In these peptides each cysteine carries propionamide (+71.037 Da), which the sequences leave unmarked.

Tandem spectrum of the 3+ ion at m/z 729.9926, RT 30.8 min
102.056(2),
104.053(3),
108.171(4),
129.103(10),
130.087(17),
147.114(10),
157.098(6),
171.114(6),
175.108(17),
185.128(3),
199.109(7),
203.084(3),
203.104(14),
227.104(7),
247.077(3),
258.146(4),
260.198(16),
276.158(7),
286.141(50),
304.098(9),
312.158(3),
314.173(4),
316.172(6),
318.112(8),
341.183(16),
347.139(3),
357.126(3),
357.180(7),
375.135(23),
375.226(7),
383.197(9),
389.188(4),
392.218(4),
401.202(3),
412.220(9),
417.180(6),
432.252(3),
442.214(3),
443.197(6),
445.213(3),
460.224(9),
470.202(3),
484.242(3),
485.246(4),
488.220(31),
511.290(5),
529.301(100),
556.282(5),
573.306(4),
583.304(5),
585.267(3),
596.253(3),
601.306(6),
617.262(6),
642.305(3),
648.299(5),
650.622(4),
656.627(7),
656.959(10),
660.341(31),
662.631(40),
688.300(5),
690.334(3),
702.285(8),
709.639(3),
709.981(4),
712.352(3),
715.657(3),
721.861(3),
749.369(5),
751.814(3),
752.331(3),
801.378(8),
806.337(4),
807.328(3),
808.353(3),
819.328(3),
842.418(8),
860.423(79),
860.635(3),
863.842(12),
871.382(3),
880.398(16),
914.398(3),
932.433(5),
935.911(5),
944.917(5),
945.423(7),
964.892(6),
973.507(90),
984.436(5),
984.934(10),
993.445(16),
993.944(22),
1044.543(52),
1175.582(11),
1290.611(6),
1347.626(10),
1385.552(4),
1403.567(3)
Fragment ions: 147.114 [y1] | 260.198 [y2] | 375.226 [y3] | 749.369 [y7] | 596.253 [y11 2+] | 1403.567 [y13] | 702.285 [y13 2+] | 751.814 [y14 2+] | 808.353 [y15 2+] | 880.398 [y17 2+] | 944.917 [y18 2+] | 993.445 [y19 2+] | 662.631 [y19 3+] | 203.104 [b2] | 129.103 [y1-H2O] | 130.087 [y1-NH3] | 1385.552 [y13-H2O] | 871.382 [y17-H2O 2+] | 935.911 [y18-H2O 2+] | 984.436 [y19-H2O 2+] | 984.934 [y19-NH3 2+] | 175.108 [a2] | 102.056 [imm. E] | 945.423 [y18 2+ iso1] | 993.944 [y19 2+ iso1]
Candidates, best first:
* TTPEGSIVPDAGFETGTDDLK and a calcium ion in place of two protons (+37.947 Da), position not fixed by the fragments: highly likely
Protein match: Dissimilatory adenylylsulfate reductase beta subunit (SAMN02745219_03057, A0A1M6L4Y0)
Residues: 106-126
Observed mass: 2186.956 Da

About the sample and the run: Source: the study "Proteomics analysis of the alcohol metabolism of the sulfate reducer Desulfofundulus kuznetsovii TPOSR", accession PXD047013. The sample comes from Desulfofundulus sp. TPOSR. Sample details: strain: TPOSR (DSM 110707); genome: GCF_011393055.1; material: cells; treatment: lactate (20 mM) as electron donor; time: mid-exponential phase. The proteins had been digested by trypsin. Fragment spectra were generated by HCD and measured on Orbitrap Exploris 480.